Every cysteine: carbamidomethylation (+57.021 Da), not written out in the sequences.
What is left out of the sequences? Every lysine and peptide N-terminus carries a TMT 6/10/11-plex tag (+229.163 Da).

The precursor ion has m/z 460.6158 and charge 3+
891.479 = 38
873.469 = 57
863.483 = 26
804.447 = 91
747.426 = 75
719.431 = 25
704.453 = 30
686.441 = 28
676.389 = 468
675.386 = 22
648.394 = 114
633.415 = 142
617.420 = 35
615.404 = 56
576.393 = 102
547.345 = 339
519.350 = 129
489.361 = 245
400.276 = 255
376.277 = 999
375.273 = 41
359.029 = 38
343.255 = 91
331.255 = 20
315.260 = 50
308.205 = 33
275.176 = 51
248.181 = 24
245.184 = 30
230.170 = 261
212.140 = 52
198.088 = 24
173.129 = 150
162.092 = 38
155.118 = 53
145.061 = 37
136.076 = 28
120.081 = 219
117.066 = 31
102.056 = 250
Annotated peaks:
imm E: 102.056
internal GS-CO: 117.066
imm F: 120.081
internal GS: 145.061
cleaved tag: 230.170
y_2++: 245.184
y_4-H2O++: 308.205
a_1: 315.260
b_1: 343.255
y_1: 376.277
b_2: 400.276
y_2: 489.361
a_3: 519.350
b_3: 547.345
y_3: 576.393
y_4-H2O: 615.404
y_4: 633.415
a_4: 648.394
b_4: 676.389
y_5-H2O: 686.441
y_5: 704.453
a_5: 719.431
b_5: 747.426
b_6: 804.447
a_7: 863.483
b_7-H2O: 873.469
b_7: 891.479
Leading candidate: LGFEAGSIK - 99%
Mods: only the fixed ones
Calculated mass: 1378.8226 Da
Precursor mass error: +2.2 ppm
Intensity explained: 88%
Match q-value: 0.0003
From protein: Myosin-9 (MYH9, A0A669EBV6)
Measured neutral mass: 1378.826 Da

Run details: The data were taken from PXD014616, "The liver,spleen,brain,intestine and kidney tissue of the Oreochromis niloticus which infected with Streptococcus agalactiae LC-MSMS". In terms of species, the sample is from Oreochromis niloticus niloticus. Experimental condition: fraction: 5. The peptides result from digestion with trypsin. MS2 spectra: HCD, acquired on Q Exactive.